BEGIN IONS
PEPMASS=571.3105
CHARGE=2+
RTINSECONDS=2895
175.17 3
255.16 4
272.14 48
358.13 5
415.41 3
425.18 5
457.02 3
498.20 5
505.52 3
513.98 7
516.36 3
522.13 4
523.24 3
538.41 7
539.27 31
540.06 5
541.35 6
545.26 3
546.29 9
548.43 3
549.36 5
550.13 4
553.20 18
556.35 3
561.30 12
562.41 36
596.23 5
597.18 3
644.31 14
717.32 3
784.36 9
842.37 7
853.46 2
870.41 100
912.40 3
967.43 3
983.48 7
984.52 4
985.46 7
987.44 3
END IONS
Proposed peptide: (+229.16)-QGTQPEPR
Reliability: 0.99
PTMs: a TMT 6/10/11-plex tag on the N-terminus | Elemental formula: C45[13C]4H81N14[15N]O16 | Theoretical neutral mass: 1140.6090 Da | Share of listed intensity explained: 58% | Bond coverage: 5 of 7 | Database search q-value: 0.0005 | Neutral mass: 1140.606 Da | Peptide ends: one end was not made by the enzyme | Order not shown by the fragments: G2-T3, P5-E6
Matched peaks: 175.17 (y(1)) | 272.14 (y(2)) | 784.36 (y(7)) | 358.13 (b(1)) | 516.36 (b(3)) | 644.31 (b(4)) | 870.41 (b(6)) | 967.43 (b(7)) | 255.16 (y(2)-NH3) | 853.46 (b(6)-NH3) | 842.37 (a(6)) | 562.41 (parent-H2O++)

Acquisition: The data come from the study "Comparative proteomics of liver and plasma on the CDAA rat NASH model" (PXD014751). Material from Rattus norvegicus was analysed. Conditions of this sample: strain: Han Wistar (RjHan:WI); time: 12 weeks on diet; diet: CDAA and CSAA animals mixed in one TMT plex. The proteins underwent trypsin digestion. The instrument was Orbitrap Fusion Lumos, and the fragmentation method was CID. Fragment masses are of low resolution, good to about 0.5 m/z.